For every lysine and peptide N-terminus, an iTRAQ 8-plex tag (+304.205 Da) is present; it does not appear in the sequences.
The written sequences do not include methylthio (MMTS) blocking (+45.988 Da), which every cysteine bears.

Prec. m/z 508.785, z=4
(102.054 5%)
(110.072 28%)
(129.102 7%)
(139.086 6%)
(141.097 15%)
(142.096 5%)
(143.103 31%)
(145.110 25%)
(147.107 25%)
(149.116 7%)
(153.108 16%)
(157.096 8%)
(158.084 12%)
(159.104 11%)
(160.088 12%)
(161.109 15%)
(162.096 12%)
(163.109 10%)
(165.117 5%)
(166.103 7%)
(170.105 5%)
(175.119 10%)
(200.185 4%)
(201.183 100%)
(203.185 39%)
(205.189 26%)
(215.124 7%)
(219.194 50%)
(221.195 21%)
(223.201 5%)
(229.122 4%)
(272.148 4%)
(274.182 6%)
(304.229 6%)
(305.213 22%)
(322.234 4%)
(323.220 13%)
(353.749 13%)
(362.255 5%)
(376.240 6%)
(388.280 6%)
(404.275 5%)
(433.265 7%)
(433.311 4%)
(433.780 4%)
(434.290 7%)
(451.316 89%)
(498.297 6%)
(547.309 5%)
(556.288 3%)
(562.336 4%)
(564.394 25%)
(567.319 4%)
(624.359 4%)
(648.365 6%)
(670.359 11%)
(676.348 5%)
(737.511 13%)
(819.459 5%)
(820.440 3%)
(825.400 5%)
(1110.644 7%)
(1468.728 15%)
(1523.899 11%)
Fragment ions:
- y_1 +K, 451.316
- y_2 +I, 564.394
- b_1 +K, 737.511
- b_2++ +E, 433.780
- b_3++ +E, 498.297
- b_4 +D, 1110.644
- b_6++ +ND, 670.359
- b_7 +E, 1468.728
- y_1-NH3, 434.290
- b_4-NH3++, 547.309
- immonium E, 102.054
- whole tag, 305.213
Proposed peptides:
1) KEEDNDEIK | 99%
Elemental formula: C66[13C]21H146N21[15N]3O30
Calculated monoisotopic mass: 2031.1252 Da
Share of listed intensity explained: 24%
Protein's organism: Homo sapiens

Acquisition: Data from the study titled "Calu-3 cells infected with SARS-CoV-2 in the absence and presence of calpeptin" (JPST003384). Material from Homo sapiens was analysed. Sample conditions: strain: Calu-3; material: cells. Proteins were proteolysed with trypsin. What were the spectra measured on? TripleTOF 5600.